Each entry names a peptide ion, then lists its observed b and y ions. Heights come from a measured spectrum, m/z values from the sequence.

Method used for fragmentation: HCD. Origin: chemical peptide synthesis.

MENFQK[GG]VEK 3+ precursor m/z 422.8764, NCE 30
Peak: 147.113 / 0.760 = y1
Peak: 261.090 / 0.670 = b2
Peak: 276.155 / 0.640 = y2
Peak: 375.133 / 0.570 = b3
Peak: 375.224 / 0.790 = y3
Peak: 446.748 / 0.130 = y6 2+
Peak: 568.291 / 0.060 = y8 2+
Peak: 617.362 / 1.000 = y4
Peak: 650.260 / 0.110 = b5
Peak: 745.420 / 0.280 = y5
Peak: 892.489 / 0.310 = y6

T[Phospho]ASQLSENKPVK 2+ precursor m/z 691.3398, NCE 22
Peak: 147.113 / 0.130 = y1
Peak: 253.058 / 0.040 = b2
Peak: 340.090 / 0.050 = b3
Peak: 343.234 / 0.340 = y3
Peak: 468.149 / 0.060 = b4
Peak: 471.329 / 0.070 = y4
Peak: 521.798 / 0.270 = y9 2+
Peak: 565.314 / 1.000 = y10 2+
Peak: 581.233 / 0.100 = b5
Peak: 585.372 / 0.130 = y5
Peak: 600.833 / 0.750 = y11 2+
Peak: 714.414 / 0.120 = y6
Peak: 801.446 / 0.430 = y7
Peak: 914.531 / 0.260 = y8
Peak: 1039.446 / 0.060 = b9
Peak: 1129.621 / 0.050 = y10
Peak: 1235.567 / 0.060 = b11

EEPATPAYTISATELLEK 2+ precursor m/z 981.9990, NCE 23
Peak: 259.092 / 0.050 = b2
Peak: 276.155 / 0.030 = y2
Peak: 356.145 / 0.010 = b3
Peak: 389.239 / 0.020 = y3
Peak: 427.182 / 0.060 = b4
Peak: 528.230 / 0.390 = b5
Peak: 696.320 / 0.030 = b7
Peak: 718.388 / 0.160 = y13 2+
Peak: 732.414 / 0.020 = y6
Peak: 768.911 / 0.060 = y14 2+
Peak: 803.451 / 0.020 = y7
Peak: 852.956 / 1.000 = y16 2+
Peak: 859.383 / 0.040 = b8
Peak: 890.483 / 0.090 = y8
Peak: 1003.567 / 0.040 = y9
Peak: 1073.515 / 0.020 = b10
Peak: 1104.615 / 0.100 = y10
Peak: 1267.678 / 0.050 = y11
Peak: 1435.768 / 0.530 = y13
Peak: 1536.816 / 0.040 = y14

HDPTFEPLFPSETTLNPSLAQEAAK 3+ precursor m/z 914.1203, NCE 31
Peak: 147.113 / 0.030 = y1
Peak: 218.150 / 0.030 = y2
Peak: 253.093 / 0.170 = b2
Peak: 289.187 / 0.050 = y3
Peak: 364.156 / 0.040 = b6 2+
Peak: 412.682 / 0.050 = b7 2+
Peak: 418.230 / 0.050 = y4
Peak: 451.194 / 0.020 = b4
Peak: 457.751 / 0.100 = y9 2+
Peak: 469.224 / 0.030 = b8 2+
Peak: 514.772 / 0.020 = y10 2+
Peak: 542.759 / 0.030 = b9 2+
Peak: 546.288 / 0.070 = y5
Peak: 598.262 / 0.050 = b5
Peak: 617.325 / 0.110 = y6
Peak: 727.305 / 0.360 = b6
Peak: 730.409 / 0.060 = y7
Peak: 817.441 / 0.070 = y8
Peak: 828.926 / 0.030 = y16 2+
Peak: 914.494 / 1.000 = y9
Peak: 937.441 / 0.230 = b8
Peak: 1028.537 / 0.250 = y10
Peak: 1084.510 / 0.550 = b9
Peak: 1141.621 / 0.090 = y11
Peak: 1242.669 / 0.040 = y12
Peak: 1343.717 / 0.080 = y13
Peak: 1397.637 / 0.030 = b12
Peak: 1498.685 / 0.020 = b13
Peak: 1656.844 / 0.040 = y16